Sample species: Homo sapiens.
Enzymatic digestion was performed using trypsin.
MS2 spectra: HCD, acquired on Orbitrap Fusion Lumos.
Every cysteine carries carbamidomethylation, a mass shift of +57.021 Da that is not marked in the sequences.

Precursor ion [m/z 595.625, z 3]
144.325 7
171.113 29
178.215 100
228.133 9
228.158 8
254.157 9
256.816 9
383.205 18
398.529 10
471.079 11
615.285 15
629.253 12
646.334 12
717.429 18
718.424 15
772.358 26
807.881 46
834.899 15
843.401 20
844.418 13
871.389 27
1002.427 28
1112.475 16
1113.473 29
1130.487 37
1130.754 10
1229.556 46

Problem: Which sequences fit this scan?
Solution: VAASNIVQMK[GG]DDHDK
Assignment confidence: 0.99

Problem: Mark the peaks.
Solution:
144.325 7 unknown
171.113 29 b2
178.215 100 unknown
228.133 9 internal NI
228.158 8 unknown
254.157 9 unknown
256.816 9 unknown
383.205 18 unknown
398.529 10 unknown
471.079 11 unknown
615.285 15 y9(2+)
629.253 12 y5
646.334 12 unknown
717.429 18 unknown
718.424 15 unknown
772.358 26 y12(2+)
807.881 46 y13(2+)
834.899 15 unknown
843.401 20 y14(2+)
844.418 13 unknown
871.389 27 y6
1002.427 28 y7
1112.475 16 y8-H2O
1113.473 29 y8-NH3
1130.487 37 y8
1130.754 10 unknown
1229.556 46 y9

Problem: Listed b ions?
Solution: b2.